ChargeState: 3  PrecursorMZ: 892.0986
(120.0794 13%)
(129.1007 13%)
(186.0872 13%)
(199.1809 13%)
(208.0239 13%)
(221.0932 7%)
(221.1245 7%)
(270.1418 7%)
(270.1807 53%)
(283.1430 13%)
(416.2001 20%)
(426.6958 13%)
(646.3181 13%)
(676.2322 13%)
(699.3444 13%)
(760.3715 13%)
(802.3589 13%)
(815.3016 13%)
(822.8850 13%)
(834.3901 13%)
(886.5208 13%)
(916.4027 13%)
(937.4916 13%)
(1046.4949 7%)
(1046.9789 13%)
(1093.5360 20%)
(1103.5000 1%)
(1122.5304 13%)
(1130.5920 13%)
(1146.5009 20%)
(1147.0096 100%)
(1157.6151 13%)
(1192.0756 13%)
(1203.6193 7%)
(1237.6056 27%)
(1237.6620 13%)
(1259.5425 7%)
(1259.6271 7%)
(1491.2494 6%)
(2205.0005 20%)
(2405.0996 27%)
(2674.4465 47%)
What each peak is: 760.3715 y6; 1093.5360 y9 +PHV; 1237.6056 y11 +GS; 2205.0005 y20; 1146.5009 y21^2 +S; 2405.0996 y22 +L; 270.1807 b3 +GVI; 129.1007 a2; 120.0794 immonium F
Ranked matches:
#1 GVILSGGPYSVYEDGSPHVDHDVFK	very likely
PTMs: none | Elemental formula: C121H176N30O39 | Bond coverage: 6 of 24 | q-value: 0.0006 | Measured neutral mass: 2673.274 Da

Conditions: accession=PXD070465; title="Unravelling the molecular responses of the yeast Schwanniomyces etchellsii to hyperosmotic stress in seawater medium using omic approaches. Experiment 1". Sample conditions: organism: Schwanniomyces etchellsii; strain: CECT 11406; material: yeast cells. Protein cleavage by trypsin. The measurements were made on TripleTOF 6600+.